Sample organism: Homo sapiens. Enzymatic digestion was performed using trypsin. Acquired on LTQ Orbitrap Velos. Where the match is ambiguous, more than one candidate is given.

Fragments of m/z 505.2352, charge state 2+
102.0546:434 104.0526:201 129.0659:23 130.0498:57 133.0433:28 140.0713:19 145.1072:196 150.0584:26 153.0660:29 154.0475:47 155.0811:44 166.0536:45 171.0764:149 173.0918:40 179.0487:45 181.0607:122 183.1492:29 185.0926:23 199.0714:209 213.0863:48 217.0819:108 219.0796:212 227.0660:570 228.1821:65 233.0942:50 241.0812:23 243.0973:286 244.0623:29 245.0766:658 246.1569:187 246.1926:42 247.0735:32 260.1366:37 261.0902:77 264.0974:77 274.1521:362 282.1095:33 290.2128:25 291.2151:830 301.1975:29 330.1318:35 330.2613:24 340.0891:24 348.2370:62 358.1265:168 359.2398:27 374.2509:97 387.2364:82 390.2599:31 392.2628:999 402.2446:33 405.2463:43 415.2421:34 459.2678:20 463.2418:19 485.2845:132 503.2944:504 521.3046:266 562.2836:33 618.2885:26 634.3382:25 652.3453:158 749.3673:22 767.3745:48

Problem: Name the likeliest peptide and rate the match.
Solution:
- [Acetyl]-AEDMETK[iTRAQ4plex]: 99%

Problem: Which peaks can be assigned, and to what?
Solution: 102.05 is imm E | 104.05 is imm M | 217.08 is ED-CO internal | 219.08 is DM-CO internal | 227.07 is ED-H2O internal | 233.09 is ME-CO internal | 243.10 is b2 | 245.08 is ED internal | 247.07 is DM internal | 261.09 is ME internal | 291.22 is y1 | 330.13 is a3 | 358.13 is b3 | 374.25 is y2-H2O | 392.26 is y2 | 503.29 is y3-H2O | 521.30 is y3 | 634.34 is y4-H2O | 652.35 is y4 | 749.37 is y5-H2O | 767.37 is y5

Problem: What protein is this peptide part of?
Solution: Cytochrome c oxidase subunit 6B1 (COX6B1, P14854), residues 2 to 8.

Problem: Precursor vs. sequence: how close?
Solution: The error is +0.3 ppm relative to the theoretical m/z of 505.2351.

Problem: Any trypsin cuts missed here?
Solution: No, none.